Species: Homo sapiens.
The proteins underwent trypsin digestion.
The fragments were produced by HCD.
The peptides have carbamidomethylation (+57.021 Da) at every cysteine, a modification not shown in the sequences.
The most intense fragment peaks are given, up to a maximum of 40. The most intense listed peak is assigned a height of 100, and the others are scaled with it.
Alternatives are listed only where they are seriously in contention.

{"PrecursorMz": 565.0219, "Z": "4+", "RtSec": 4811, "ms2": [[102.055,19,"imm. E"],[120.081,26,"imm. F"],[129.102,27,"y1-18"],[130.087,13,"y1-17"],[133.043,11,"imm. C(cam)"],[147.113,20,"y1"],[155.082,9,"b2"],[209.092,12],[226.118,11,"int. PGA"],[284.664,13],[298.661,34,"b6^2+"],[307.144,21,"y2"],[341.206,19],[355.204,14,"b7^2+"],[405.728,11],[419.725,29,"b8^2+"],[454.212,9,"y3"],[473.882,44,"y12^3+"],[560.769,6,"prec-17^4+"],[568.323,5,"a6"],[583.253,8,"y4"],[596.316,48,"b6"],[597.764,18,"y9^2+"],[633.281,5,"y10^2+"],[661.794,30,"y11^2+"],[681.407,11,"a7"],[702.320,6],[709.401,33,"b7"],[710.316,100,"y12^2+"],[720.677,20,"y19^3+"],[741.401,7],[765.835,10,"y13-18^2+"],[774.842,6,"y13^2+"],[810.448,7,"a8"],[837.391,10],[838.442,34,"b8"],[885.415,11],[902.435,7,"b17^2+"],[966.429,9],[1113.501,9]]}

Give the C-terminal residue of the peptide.
It is lysine (K).

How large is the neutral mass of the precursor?
2256.058 Da, the result of (m/z minus 1.00728) times 4.

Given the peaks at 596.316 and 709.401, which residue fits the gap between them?
The spacing of 113.085 matches leucine or isoleucine (L/I), whose residue mass is 113.084.

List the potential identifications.
PGDRVAIEPGAPRENDEFCK
Confidence: 0.99
Lower-ranked matches: nothing close

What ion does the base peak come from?
The peak at m/z 710.316 is assigned to y12^2+, which represents the last 12 residues (PGAPRENDEFCK), charge 2+.

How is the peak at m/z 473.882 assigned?
m/z 473.882 is y12^3+: the last 12 residues (PGAPRENDEFCK), charge 3+.

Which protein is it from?
Sorbitol dehydrogenase (SORD, Q00796), residues 88 to 107.